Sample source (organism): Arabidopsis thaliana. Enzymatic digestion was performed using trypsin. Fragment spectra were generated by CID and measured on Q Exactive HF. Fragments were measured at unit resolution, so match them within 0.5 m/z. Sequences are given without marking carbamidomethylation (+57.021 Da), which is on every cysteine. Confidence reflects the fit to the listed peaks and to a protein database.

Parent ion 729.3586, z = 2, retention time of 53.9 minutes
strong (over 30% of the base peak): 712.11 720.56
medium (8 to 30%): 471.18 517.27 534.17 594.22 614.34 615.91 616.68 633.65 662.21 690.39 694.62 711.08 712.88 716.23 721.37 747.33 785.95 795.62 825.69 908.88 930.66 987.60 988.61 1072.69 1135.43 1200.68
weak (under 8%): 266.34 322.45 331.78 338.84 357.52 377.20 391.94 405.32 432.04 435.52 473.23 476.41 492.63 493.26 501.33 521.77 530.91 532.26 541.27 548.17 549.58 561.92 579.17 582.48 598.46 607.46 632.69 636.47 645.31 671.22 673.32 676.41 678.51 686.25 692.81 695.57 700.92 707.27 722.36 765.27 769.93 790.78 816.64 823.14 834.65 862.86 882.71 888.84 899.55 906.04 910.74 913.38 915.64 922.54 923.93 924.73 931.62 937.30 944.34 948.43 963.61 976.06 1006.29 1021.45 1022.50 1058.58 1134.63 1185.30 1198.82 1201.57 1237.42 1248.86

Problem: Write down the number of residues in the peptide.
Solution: It contains 12 residues.

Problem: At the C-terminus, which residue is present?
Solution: R (arginine).

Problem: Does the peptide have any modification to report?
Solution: No, there is none to report.

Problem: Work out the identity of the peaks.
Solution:
322.45: y2
435.52: y3
492.63: y4
607.46: y5
694.62: y6
825.69: y7
1200.68: y10
633.65: b5
517.27: b4-NH3
834.65: b7-NH3
720.56: precursor-H2O++
695.57: y6 13C
1201.57: y10 13C

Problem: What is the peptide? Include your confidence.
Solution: {"QEYIVMSDGLFR": "99%"}

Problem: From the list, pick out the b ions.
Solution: b5.